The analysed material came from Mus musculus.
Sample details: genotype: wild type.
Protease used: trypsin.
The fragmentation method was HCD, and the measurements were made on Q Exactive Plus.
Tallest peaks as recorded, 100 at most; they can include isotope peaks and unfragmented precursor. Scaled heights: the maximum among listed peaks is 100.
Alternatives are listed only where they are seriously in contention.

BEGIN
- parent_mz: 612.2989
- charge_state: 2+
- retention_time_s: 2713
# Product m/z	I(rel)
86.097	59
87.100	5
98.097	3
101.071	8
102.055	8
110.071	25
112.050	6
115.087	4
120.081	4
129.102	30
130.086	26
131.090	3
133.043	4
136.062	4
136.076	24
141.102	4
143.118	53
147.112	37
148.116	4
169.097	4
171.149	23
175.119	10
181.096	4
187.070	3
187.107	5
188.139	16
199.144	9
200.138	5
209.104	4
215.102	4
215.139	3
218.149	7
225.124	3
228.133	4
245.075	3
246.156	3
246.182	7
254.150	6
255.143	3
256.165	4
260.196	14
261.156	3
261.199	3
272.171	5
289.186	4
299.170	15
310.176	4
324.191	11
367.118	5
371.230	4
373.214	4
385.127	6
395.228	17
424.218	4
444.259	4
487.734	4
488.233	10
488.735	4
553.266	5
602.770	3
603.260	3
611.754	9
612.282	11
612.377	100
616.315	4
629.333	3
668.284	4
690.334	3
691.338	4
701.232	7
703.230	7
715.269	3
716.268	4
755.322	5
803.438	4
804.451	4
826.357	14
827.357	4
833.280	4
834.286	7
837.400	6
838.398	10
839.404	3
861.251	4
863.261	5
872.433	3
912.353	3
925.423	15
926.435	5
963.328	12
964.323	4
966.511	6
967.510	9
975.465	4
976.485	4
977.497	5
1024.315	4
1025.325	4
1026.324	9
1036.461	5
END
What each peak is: 147.112 -> y1 +K; 310.176 -> y2 +Y; 424.218 -> y3 +N; 553.266 -> y4 +E; 668.284 -> y5 +D; 755.322 -> y6 +S; 826.357 -> y7 +A; 925.423 -> y8 +V; 299.170 -> b2 +[Carbamidomethyl]-LQ; 129.102 -> y1-H2O; 130.086 -> y1-NH3; 1036.461 -> y9-NH3; 143.118 -> a1; 86.097 -> imm(L/I); 101.071 -> imm(Q); 102.055 -> imm(E); 136.076 -> imm(Y); 87.100 -> imm(L/I) 13C; 131.090 -> y1-NH3 13C; 148.116 -> y1 13C; 827.357 -> y7 13C
Proposed sequence: [Carbamidomethyl]-LQVASDENYK
Probability: 0.75